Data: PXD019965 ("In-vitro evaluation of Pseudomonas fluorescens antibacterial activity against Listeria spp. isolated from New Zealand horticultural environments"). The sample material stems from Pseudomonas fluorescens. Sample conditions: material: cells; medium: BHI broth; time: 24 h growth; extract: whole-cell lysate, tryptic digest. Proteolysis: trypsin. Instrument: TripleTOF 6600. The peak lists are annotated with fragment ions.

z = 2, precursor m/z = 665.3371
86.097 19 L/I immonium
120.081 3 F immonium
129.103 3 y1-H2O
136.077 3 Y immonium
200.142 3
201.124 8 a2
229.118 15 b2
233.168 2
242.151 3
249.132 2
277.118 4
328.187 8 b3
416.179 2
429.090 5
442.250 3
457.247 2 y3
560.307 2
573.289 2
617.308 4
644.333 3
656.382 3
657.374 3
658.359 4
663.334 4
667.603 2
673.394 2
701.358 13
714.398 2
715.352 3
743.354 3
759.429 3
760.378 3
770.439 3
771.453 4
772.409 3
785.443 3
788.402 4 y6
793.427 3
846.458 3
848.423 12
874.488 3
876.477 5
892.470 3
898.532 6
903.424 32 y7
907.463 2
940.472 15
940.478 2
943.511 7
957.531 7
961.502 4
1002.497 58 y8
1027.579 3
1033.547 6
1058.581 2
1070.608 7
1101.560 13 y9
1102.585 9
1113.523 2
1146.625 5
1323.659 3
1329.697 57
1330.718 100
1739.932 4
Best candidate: DLVVDMSIFYK 0.99
Modified residues: none
Chemical formula: C62H96N12O18S
Explained intensity: 32%
Backbone bonds with an ion: 5 of 10
Stretches of unproven order: D1-L2, M6-I8, F9-K11
Probably co-isolated: LGVAPLTSMYLFGANQPSK (3+, m/z 665.35): 644.33 -> y6; 701.36 -> y7; 848.42 -> y8; 1033.55 -> b10; 1146.63 -> b11